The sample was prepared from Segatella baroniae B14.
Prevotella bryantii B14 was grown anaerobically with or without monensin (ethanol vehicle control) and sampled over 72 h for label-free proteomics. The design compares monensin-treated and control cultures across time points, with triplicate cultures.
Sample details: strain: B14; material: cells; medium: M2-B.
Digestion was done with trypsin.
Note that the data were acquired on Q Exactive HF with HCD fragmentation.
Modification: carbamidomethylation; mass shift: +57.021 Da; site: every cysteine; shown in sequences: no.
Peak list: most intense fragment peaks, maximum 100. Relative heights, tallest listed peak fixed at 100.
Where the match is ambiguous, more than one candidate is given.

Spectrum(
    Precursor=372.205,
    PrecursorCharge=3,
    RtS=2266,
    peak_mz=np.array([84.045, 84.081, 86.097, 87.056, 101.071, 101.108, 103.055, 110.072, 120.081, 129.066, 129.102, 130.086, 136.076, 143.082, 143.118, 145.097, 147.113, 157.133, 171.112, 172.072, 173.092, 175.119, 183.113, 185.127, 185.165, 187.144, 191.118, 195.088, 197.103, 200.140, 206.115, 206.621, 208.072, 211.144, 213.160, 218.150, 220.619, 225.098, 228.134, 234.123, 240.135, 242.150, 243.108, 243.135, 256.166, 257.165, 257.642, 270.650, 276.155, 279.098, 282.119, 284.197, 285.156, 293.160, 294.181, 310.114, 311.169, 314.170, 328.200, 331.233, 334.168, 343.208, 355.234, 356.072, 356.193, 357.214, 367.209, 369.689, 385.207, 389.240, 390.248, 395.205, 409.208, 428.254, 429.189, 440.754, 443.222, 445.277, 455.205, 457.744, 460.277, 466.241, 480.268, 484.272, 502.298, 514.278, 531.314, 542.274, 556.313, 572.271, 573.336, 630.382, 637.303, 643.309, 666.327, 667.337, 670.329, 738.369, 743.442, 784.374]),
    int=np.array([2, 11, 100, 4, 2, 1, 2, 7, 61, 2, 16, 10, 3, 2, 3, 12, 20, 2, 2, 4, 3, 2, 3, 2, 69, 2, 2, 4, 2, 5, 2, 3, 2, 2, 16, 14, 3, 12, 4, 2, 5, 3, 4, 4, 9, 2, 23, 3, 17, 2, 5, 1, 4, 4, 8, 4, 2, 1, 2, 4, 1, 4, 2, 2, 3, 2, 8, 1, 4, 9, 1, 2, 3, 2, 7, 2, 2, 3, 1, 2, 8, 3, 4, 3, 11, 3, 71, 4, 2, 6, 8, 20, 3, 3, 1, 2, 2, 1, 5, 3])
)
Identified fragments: 147.113 y1 +K, 218.150 y2 +A, 331.233 y3 +I, 445.277 y4 +N, 502.298 y5 +G, 573.336 y6 +A, 743.442 y8 +GI, 440.754 y9 2+ +H, 484.272 y10 2+ +S, 429.189 b4, 542.274 b5 +I, 670.329 b7 +AG, 784.374 b8 +N, 129.102 y1-H2O, 130.086 y1-NH3, 200.140 y2-H2O, 428.254 y4-NH3, 556.313 y6-NH3, 514.278 a5, 242.150 internal GIA, 243.108 internal AGN, 282.119 internal SHG, 285.156 internal GNI, 356.193 internal IAGN, 395.205 internal SHGI, 84.081 imm(K-NH3), 86.097 imm(L/I), 87.056 imm(N), 101.108 imm(K), 110.072 imm(H), 120.081 imm(F)
Putative IDs:
* FSHGIAGNIAK	almost certain, 99%
Elemental formula: C50H79N15O14; Calculated monoisotopic mass: 1113.5931 Da; From protein: TonB-dependent receptor (PBR_1565, D8DU05); Residues: 731-741; Observed mass: 1113.593 Da
Probably co-isolated: LVAAIEK [z=2] - 213.160 b2, 276.155 y2, 284.197 b3, 355.234 b4, 389.240 y3, 460.277 y4, 531.314 y5, 630.382 y6